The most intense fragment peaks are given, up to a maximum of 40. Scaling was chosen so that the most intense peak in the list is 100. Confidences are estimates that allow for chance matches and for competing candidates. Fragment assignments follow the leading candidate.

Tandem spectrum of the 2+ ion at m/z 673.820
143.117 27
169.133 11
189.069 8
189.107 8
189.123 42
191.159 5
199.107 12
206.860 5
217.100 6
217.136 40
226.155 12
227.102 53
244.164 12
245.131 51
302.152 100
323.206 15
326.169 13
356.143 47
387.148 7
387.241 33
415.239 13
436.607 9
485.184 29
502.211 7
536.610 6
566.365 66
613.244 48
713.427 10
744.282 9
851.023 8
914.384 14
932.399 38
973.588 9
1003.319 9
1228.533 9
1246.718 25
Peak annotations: 189.123 is y2 +GL, 932.399 is y8, 245.131 is b2 +IM, 302.152 is b3 +G, 415.239 is b4 +I, 914.384 is y8-H2O, 217.136 is a2, 387.241 is a4, 356.143 is int PEE, 387.148 is int EEQ, 485.184 is int PEEE, 613.244 is int PEEEQ, 744.282 is int PEEEQM
Top hit: IMGIPEEEQMGL (confidence 0.75)

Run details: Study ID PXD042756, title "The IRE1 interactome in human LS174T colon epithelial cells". Sampled organism(s): Homo sapiens. Recorded for this sample: strain: LS174T; material: colon epithelial cell line. The digestion used trypsin. Instrument | Q Exactive. Fragment peaks have been charge-reduced to 1+ wherever their charge could be determined.